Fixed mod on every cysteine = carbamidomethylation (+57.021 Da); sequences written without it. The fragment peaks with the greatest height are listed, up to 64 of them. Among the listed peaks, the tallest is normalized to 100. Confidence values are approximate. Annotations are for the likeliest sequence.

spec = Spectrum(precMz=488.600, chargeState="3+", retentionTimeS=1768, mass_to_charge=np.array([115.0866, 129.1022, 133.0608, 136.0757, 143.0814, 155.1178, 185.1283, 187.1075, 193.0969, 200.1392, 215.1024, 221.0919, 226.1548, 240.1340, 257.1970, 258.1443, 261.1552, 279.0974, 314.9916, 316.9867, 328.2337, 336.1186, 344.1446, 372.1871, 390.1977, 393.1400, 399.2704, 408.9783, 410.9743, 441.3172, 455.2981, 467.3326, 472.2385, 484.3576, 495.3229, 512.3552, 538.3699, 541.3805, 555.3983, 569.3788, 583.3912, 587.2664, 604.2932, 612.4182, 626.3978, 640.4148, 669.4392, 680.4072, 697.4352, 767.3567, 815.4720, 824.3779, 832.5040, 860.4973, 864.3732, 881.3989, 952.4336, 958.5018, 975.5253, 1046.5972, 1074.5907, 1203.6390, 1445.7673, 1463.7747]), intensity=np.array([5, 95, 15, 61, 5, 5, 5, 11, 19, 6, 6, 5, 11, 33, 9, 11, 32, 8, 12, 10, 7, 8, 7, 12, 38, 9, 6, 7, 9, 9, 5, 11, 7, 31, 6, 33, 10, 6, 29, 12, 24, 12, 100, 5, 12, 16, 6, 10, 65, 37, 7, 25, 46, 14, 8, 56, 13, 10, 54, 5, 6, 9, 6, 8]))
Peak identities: 133.0608 y1, 261.1552 y2, 390.1977 y3, 604.2932 y5, 767.3567 y6, 824.3779 y7, 881.3989 y8, 952.4336 y9, 257.1970 b2, 129.1022 b2²⁺, 328.2337 b3, 441.3172 b4, 512.3552 b5, 583.3912 b6, 640.4148 b7, 697.4352 b8, 860.4973 b9, 975.5253 b10, 1074.5907 b11, 1203.6390 b12, 372.1871 y3-H2O, 472.2385 y4-NH3, 587.2664 y5-NH3, 864.3732 y8-NH3, 680.4072 b8-NH3, 958.5018 b10-NH3, 484.3576 a5, 555.3983 a6, 612.4182 a7, 669.4392 a8, 832.5040 a9, 1046.5972 a11, 1463.7747 parent, 115.0866 int AA-CO, 143.0814 int AA, 185.1283 int AL, 187.1075 int DV-CO, 193.0969 int GY-CO, 200.1392 int KA, 215.1024 int DV, 221.0919 int GY, 240.1340 int EK-H2O, 258.1443 int EK, 279.0974 int YD, 336.1186 int GYD, 344.1446 int DVE, 393.1400 int GGYD, 136.0757 imm(Y)
Proposed sequence: KKALAAGGYDVEKN [0.99]
Chemical formula: C64H106N18O21
Monoisotopic mass: 1462.7780 Da
Share of listed intensity explained: 89%
Source protein: Histone H1.5 (H1-5, P16401)
Location: 66-79
Taxon: Homo sapiens
Precursor neutral mass: 1462.778 Da
Residues whose order the peaks leave open: none

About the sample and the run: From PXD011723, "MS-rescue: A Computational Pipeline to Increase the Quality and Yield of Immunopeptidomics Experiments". This sample is of Homo sapiens origin. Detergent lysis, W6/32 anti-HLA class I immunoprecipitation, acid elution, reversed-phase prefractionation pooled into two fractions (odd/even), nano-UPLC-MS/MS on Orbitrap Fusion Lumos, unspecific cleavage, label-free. Sample details: strain: Jurkat; material: cells; health: T-cell acute lymphoblastic leukemia; treatment: lysis with sodium deoxycholate; dose: 0.25% (w/v); extract: HLA class I immunoprecipitation (W6/32); fraction: pooled even fractions. The experiment did not involve protease digestion of the sample. Tandem mass spectra were obtained on Orbitrap Fusion Lumos.